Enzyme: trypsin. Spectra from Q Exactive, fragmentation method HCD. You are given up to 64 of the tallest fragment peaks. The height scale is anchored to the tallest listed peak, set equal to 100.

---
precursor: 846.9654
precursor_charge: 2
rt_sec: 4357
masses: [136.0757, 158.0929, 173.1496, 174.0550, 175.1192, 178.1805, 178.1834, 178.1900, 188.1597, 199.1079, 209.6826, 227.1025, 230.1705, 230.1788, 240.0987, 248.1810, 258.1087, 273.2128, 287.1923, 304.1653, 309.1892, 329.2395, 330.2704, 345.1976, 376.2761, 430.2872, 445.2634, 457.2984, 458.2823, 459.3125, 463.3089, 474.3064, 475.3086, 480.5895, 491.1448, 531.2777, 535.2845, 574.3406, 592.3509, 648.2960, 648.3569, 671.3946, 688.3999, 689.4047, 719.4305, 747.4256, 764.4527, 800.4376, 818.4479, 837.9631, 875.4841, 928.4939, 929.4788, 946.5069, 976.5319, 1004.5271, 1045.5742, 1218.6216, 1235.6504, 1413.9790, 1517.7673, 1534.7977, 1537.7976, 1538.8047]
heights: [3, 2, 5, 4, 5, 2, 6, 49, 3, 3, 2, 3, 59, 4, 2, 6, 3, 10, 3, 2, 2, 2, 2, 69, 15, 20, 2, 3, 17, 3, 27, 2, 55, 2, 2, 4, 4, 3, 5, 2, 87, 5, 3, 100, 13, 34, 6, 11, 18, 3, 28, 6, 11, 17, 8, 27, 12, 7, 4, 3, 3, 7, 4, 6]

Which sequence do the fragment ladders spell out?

Precursor (2+) at m/z 846.9654: neutral mass 1691.916 Da.

y ladder, read from the C-terminal end, beginning with water plus a proton (19.018):
y1 376.2761: +357.2583 = K(+229.16)
y2 463.3089: +87.0328 = S
y3 592.3509: +129.0420 = E
y4 689.4047: +97.0538 = P
y5 818.4479: +129.0432 = E
y6 946.5069: +128.0590 = Q
y7 1045.5742: +99.0673 = V
y8 1235.6504: +190.0762 = W(+3.99)
Last y ion to whole peptide (MH+): 457.27 = a gap that could be D + L/I, or E + V, or M + P, after taking off the terminal +229.16

The b series goes from the N-terminus, and its starting value is a proton (1.007):
b1 345.1976: +344.1903 = D with the terminal +229.16
b2 458.2823: +113.0847 = L/I
b3 648.3569: +190.0746 = W(+3.99)
b4 747.4256: +99.0687 = V
b5 875.4841: +128.0585 = Q
b6 1004.5271: +129.0430 = E

Peptide: (tmt)-DIW(kyn)VQEPESK(tmt) | calculated mass: 1691.914 Da. Note that the steps do not separate L from I.

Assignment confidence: fairly confident
Explained peaks: 199.1079 [int EP-CO], 227.1025 [int EP], 230.1705 [intact tag], 240.0987 [int QE-H2O], 258.1087 [int QE], 304.1653 [int IW(kyn)], 345.1976 [b1+], 376.2761 [y1+], 430.2872 [a2+], 458.2823 [b2+], 463.3089 [y2+], 574.3406 [y3-H2O+], 592.3509 [y3+], 648.3569 [b3+], 671.3946 [y4-H2O+], 689.4047 [y4+], 719.4305 [a4+], 747.4256 [b4+], 800.4376 [y5-H2O+], 818.4479 [y5+], 837.9631 [parent-H2O++], 875.4841 [b5+], 928.4939 [y6-H2O+], 929.4788 [y6-NH3+], 946.5069 [y6+], 976.5319 [a6+], 1004.5271 [b6+], 1045.5742 [y7+], 1218.6216 [y8-NH3+], 1235.6504 [y8+]